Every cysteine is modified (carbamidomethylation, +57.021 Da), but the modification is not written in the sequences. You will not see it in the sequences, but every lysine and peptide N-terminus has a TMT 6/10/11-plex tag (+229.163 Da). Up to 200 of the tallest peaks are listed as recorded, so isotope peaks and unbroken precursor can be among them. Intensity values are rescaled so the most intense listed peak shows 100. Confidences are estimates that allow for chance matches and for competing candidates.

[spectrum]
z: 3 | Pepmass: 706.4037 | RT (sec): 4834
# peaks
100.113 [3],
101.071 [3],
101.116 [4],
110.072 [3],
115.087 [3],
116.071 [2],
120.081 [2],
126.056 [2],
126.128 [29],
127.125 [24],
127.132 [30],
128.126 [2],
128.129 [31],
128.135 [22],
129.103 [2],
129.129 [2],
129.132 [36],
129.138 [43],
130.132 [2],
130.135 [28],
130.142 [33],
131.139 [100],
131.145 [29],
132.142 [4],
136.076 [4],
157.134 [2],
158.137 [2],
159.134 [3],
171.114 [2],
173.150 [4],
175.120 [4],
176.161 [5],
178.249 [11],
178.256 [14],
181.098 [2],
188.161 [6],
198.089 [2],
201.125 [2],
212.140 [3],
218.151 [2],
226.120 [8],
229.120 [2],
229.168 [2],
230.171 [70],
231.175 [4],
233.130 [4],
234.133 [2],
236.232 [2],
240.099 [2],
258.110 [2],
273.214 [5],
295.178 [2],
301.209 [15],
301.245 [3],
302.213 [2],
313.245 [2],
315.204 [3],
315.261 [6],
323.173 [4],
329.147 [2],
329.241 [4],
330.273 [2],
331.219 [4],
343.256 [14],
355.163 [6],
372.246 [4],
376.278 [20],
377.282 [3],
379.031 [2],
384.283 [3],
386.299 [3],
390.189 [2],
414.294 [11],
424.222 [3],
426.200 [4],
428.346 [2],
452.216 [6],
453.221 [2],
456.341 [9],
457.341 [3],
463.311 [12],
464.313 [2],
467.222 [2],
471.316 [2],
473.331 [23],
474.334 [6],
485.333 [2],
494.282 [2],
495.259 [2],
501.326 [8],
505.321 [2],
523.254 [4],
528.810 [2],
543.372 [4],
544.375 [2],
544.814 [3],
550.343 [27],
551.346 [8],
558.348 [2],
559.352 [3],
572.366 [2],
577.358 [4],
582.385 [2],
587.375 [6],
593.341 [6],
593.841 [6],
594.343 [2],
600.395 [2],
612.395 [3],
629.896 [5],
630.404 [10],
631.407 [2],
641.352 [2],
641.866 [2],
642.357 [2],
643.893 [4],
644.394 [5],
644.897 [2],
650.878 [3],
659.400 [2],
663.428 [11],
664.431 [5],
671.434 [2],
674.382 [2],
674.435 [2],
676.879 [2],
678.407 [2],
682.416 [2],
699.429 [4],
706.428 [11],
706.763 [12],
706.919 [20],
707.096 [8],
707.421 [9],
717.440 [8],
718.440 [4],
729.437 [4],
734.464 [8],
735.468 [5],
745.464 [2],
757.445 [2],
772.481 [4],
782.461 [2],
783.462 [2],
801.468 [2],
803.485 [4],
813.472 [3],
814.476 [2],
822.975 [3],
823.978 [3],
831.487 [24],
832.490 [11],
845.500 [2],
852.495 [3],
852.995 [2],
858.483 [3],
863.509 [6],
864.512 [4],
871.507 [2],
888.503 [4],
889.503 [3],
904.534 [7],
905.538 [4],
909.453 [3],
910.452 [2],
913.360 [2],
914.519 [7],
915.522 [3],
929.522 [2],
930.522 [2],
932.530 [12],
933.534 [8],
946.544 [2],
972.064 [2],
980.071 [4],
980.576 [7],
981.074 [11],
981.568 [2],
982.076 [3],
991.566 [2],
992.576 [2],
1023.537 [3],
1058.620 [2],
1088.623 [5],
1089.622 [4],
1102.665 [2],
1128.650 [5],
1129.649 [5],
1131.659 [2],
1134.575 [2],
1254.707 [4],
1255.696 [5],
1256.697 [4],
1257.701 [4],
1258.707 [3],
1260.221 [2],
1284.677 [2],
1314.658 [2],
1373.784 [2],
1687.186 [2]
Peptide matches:
#1 IISSSNTPPQEAISSK (firm)
Molecular formula: C86[13C]8H159N21[15N]2O31
Calculated monoisotopic mass: 2116.1781 Da
Precursor mass error: +5.3 ppm
Bond coverage: 15 of 15
Species: Desulfitobacterium hafniense
Precursor neutral mass: 2116.189 Da
Order not shown by the fragments: none
Peak assignments: Q immonium (101.071); reporter (126.128); reporter (127.125); reporter (127.132); reporter (128.126); reporter (128.129); reporter (128.135); reporter (129.129); reporter (129.132); reporter (129.138); reporter (130.132); reporter (130.135); reporter (130.142); reporter (131.139); reporter (131.145); reporter+i (132.142); whole tag (230.171); whole tag+i (231.175); a1 (315.261); PPQ internal (323.173); QEA internal (329.147); b1 (343.256); PQE internal (355.163); y1 (376.278); y1+i (377.282); TPPQ internal (424.222); PQEA internal (426.200); a2 (428.346); PPQE internal (452.216); PPQE internal+i (453.221); b2 (456.341); b2+i (457.341); y2 (463.311); y2+i (464.313); PPQEA internal (523.254); b3 (543.372); b3+i (544.375); y8(2+) (544.814); y3 (550.343); y3+i (551.346); y9(2+) (593.341); y9(2+)+i (593.841); y9(2+)+2i (594.343); b4-H2O (612.395); b4 (630.404); b4+i (631.407); y4 (663.428); y4+i (664.431); b5-H2O (699.429); b5 (717.440); b5+i (718.440); y5 (734.464); y5+i (735.468); a6 (803.485); b6-H2O (813.472); b6-H2O+i (814.476); b6 (831.487); b6+i (832.490); y6-H2O (845.500); y6 (863.509); y6+i (864.512); a7 (904.534); a7+i (905.538); b7-H2O (914.519); b7-H2O+i (915.522); b7 (932.530); b7+i (933.534); y7 (991.566); y7+i (992.576); y8 (1088.623); y8+i (1089.622); b10 (1254.707)

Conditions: The analysed material came from Desulfitobacterium hafniense DCB-2. Sample details: strain: DCB-2; material: cells; extract: OFF-Gel peptide fraction; fraction: 07. Cleavage enzyme: trypsin. Instrument = Orbitrap Fusion Lumos; fragmentation = HCD.